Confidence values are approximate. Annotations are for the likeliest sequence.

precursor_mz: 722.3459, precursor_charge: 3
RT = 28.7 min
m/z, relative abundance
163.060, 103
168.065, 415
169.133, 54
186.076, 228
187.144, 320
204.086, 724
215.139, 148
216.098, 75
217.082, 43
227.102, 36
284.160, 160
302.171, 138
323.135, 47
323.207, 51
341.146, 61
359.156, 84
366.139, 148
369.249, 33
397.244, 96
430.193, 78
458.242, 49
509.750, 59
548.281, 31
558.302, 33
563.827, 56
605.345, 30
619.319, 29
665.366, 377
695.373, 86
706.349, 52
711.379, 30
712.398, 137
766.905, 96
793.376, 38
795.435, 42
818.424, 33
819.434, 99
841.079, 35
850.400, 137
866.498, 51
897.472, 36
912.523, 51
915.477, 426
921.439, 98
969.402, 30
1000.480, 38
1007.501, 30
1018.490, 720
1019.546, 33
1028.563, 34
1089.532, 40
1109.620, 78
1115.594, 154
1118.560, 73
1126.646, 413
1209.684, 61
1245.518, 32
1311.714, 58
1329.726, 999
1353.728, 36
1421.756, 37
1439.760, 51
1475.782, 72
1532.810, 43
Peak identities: 712.398 (y6) | 912.523 (y8) | 215.139 (b2) | 302.171 (b3) | 866.498 (b8) | 695.373 (y6-NH3) | 284.160 (b3-H2O) | 397.244 (b4-H2O) | 187.144 (a2) | 168.065 (HexNAc-2H2O oxonium) | 186.076 (HexNAc-H2O oxonium) | 204.086 (HexNAc oxonium) | 366.139 (HexHexNAc oxonium) | 563.827 (Y0++) | 665.366 (Y1++) | 766.905 (Y2++) | 1126.646 (Y0) | 1329.726 (Y1) | 1475.782 (Y1+Fuc) | 1532.810 (Y2) | 323.207 (PPK internal)
Assignment: TISLPPKEN[Glycan:HexNAc2Hex3Fuc1]K
Confidence: fairly high, 90%
Mods: an N-glycan of composition HexNAc2Hex3Fuc1 on N9 | Calculated mass: 2164.0145 Da | Error: +0.6 ppm | Bonds covered: 4 of 9 | Order taken from the database: T1-I2, P5-E8, N9-K10

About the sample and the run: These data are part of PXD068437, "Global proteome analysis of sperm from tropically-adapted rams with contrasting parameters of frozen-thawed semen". Sampled organism(s): Ovis aries. Conditions of this sample: strain: hair sheep. The digest was prepared with trypsin. Acquired on Q Exactive Plus.